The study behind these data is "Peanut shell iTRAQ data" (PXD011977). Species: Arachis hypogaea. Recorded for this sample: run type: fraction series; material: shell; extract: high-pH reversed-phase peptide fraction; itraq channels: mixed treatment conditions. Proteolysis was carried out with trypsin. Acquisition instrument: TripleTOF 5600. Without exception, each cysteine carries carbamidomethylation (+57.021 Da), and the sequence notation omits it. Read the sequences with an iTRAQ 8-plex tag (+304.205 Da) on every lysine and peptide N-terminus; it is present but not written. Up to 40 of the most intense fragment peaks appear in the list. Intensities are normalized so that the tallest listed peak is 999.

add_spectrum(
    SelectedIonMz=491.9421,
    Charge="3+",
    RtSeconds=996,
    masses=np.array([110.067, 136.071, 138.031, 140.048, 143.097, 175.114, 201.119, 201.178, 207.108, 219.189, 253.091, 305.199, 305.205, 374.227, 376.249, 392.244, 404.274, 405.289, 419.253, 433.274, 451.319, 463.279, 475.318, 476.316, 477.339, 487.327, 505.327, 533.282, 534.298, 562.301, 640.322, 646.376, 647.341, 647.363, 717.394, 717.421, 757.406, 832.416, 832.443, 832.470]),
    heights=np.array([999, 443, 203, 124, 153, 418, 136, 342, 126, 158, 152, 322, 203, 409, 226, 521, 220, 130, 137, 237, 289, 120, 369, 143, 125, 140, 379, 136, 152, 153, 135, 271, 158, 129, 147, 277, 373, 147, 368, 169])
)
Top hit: SLHDALCVVR
ID confidence: confident, 99%
Chemical formula: C56[13C]7H108N19[15N]O18S | Precursor mass error: -2.1 ppm | Explained intensity: 26% | Backbone bonds with an ion: 6 of 9 | Order not fixed by the main ion series: C7-R10
Interpreted peaks: b1 at 392.24, a2 at 477.34, b2-H2O at 487.33, b2 at 505.33, y4 at 533.28, y5 at 646.38, y6 at 717.42, b4 at 757.41, y7 at 832.44